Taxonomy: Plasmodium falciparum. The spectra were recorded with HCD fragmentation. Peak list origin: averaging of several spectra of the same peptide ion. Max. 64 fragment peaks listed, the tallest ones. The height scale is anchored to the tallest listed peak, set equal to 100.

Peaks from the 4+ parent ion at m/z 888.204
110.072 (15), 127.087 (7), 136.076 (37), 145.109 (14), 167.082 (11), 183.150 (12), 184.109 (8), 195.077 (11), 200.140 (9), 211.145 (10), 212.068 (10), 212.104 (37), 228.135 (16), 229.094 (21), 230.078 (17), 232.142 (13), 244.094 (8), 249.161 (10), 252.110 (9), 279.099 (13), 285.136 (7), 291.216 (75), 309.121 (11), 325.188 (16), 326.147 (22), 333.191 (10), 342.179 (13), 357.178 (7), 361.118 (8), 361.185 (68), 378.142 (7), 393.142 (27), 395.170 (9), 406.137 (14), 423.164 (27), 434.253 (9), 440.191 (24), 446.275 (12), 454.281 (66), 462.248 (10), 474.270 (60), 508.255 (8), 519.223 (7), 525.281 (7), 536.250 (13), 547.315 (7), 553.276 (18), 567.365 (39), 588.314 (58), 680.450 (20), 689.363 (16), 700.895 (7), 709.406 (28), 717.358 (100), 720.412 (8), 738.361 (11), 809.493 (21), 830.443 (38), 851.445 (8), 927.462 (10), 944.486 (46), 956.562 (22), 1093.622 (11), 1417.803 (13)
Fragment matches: 110.07 (immonium H), 136.08 (immonium Y), 145.11 (intact tag), 183.15 (int(PL-28)), 184.11 (int(NP-28)), 200.14 (int(IN-28)), 211.15 (int(PL)), 212.10 (int(NP)), 228.14 (int(IN)), 229.09 (int(NN)), 230.08 (int(DN)), 232.14 (b1), 244.09 (int(NE)), 252.11 (int(NH)), 279.10 (int(YD)), 285.14 (int(HF)), 291.22 (y1), 325.19 (int(LNP)), 326.15 (int(NPN)), 333.19 (a2), 342.18 (int(NNL)), 357.18 (int(EIN)), 361.12 (int(DNM)), 361.19 (b2), 393.14 (int(YDN)), 440.19 (int(NPNN)), 446.28 (a3), 454.28 (y2), 462.25 (int(PLNH)), 474.27 (b3), 547.32 (y7^2), 553.28 (int(PNNNL)), 567.37 (y3), 588.31 (b4), 680.45 (y4), 689.36 (a5), 700.90 (y10-17^2), 709.41 (y10^2), 717.36 (b5), 738.36 (int(PLNHFE)), 809.49 (y5), 830.44 (b6), 927.46 (b7-17), 944.49 (b7), 956.56 (y6), 1093.62 (y7), 1417.80 (y10)
Ranking:
#1 [iTRAQ4plex]-SEINELNPNNNLLYDNMPLNHFEILYK[iTRAQ4plex] (prob. 99%)
PTMs: an iTRAQ 4-plex tag on the N-terminus and an iTRAQ 4-plex tag on K27
Theoretical neutral mass: 3548.7853 Da
Intensity explained: 87%
Bonds covered: 15 of 26
Stretches of unproven order: P8-M17, P18-N20